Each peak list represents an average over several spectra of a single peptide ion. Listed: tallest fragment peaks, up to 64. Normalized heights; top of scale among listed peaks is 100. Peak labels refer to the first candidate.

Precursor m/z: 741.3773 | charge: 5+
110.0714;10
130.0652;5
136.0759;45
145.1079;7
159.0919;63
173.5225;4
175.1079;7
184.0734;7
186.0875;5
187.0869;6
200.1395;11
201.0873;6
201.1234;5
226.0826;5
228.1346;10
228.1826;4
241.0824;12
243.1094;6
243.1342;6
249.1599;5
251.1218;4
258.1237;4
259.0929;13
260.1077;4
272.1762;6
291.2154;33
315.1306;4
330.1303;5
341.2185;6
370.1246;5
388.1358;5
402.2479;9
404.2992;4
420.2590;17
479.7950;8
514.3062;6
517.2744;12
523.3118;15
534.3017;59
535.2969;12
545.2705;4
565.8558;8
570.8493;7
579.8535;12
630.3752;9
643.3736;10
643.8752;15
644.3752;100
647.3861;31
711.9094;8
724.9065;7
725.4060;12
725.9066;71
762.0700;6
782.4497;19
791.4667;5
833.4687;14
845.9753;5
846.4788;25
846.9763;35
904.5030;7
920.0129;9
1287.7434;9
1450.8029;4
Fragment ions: y1 (291.2154); y2 (420.2590); y3 (534.3017); y4 (647.3861); y5 (833.4687); y6 (904.5030); y7(2+) (517.2744); b6(2+) (479.7950); b7(2+) (523.3118); b8(2+) (579.8535); b9 (1287.7434); b9(2+) (644.3752); b10 (1450.8029); b10(2+) (725.9066); b11(2+) (782.4497); b12(2+) (846.4788); b13(2+) (920.0129); y2-H2O (402.2479); b7-H2O(2+) (514.3062); b8-H2O(2+) (570.8493); NA internal (186.0875); IN-CO internal (200.1395); AE internal (201.0873); SL internal (201.1234); IN internal (228.1346); EE-H2O internal (241.0824); QN internal (243.1094); LE internal (243.1342); AW internal (258.1237); EE internal (259.0929); MQ internal (260.1077); NAE internal (315.1306); AEE internal (330.1303); EEE-H2O internal (370.1246); EEE internal (388.1358); immonium Y (136.0759); immonium W (159.0919); whole tag (145.1079); y3 isotope (535.2969); b12(2+) isotope (846.9763)
Rank 1: (itraq4)-GLK(itraq4)LEESLEYLQFMQNAEEEEAWINEK(itraq4) [firm]
Mods: an iTRAQ 4-plex tag on the N-terminus, an iTRAQ 4-plex tag on K3 and an iTRAQ 4-plex tag on K27 | Calculated monoisotopic mass: 3701.8500 Da | Residues the ladder does not order: G1-E6, M14-E20

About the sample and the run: Taxon: Plasmodium falciparum. Precursors were fragmented using HCD.